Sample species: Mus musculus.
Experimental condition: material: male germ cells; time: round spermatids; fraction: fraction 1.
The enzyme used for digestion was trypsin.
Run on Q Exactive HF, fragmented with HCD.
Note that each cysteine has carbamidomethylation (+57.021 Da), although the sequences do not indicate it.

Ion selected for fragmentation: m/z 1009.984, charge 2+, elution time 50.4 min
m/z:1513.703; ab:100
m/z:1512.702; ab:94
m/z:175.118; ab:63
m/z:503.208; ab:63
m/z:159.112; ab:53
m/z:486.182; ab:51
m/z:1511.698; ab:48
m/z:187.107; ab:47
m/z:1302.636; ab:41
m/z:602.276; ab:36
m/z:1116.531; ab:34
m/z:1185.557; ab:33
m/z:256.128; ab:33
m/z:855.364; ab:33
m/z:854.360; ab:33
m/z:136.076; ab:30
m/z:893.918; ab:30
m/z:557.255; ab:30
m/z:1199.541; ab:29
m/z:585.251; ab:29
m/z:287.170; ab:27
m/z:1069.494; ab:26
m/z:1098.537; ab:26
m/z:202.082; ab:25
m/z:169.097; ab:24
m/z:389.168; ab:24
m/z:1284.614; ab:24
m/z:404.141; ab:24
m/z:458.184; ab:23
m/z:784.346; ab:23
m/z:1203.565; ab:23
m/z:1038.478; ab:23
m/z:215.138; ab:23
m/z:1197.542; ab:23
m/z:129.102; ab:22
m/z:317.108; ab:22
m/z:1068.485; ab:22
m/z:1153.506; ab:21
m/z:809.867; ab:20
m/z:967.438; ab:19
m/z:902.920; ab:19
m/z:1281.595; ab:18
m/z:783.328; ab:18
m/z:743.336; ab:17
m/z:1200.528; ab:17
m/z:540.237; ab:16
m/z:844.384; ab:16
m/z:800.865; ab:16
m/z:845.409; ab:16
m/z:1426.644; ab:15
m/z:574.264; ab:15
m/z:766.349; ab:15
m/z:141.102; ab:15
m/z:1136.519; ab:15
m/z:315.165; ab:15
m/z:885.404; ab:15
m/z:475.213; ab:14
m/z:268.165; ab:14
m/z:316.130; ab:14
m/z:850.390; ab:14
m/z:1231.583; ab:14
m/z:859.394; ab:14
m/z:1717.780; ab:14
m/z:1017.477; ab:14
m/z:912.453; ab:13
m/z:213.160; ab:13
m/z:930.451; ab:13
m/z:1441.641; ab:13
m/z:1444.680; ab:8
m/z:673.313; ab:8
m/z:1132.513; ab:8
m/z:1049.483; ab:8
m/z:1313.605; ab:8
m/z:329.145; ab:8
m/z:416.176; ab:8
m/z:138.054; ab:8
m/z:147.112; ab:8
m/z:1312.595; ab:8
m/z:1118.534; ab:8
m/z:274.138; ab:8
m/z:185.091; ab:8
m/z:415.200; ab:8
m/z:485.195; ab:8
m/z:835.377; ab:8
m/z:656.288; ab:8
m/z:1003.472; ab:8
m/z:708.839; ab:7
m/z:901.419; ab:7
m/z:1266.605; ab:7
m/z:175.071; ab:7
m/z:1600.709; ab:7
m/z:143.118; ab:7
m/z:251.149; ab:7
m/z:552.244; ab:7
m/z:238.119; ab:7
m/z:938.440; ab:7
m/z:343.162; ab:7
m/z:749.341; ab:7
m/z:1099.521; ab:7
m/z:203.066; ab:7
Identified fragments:
215.138	y2+ +VP
1118.534	y10+
187.107	b2+ +VS
274.138	b3+ +S
389.168	b4+ +D
503.208	b5+ +N
602.276	b6+ +V
673.313	b7+ +A
901.419	b9+ +DL
1038.478	b10+ +H
1153.506	b11+ +D
1281.595	b12+ +K
1444.680	b13+ +Y
766.349	b14++ +S
809.867	b15++ +S
1717.780	b16+ +V
859.394	b16++
902.920	b17++ +S
169.097	b2-H2O+
256.128	b3-H2O+
485.195	b5-H2O+
486.182	b5-NH3+
585.251	b6-NH3+
656.288	b7-NH3+
1426.644	b13-H2O+
1513.703	b14-H2O+
1600.709	b15-H2O+
800.865	b15-H2O++
850.390	b16-H2O++
893.918	b17-H2O++
159.112	a2+
475.213	a5+
317.108	internal-SDN
329.145	internal-DNV
404.141	internal-SSDN
416.176	internal-SDNV
136.076	Imm-Y
Best candidate: VSSDNVADLHDKYSSVSVP, secure
Modified residues: none; Chemical formula: C86H135N23O33; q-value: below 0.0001; Source protein: Proteasome subunit beta type-5 (Psmb5, O55234); Protein's organism: Mus musculus; Order taken from the database: V1-S2, D8-L9, V18-P19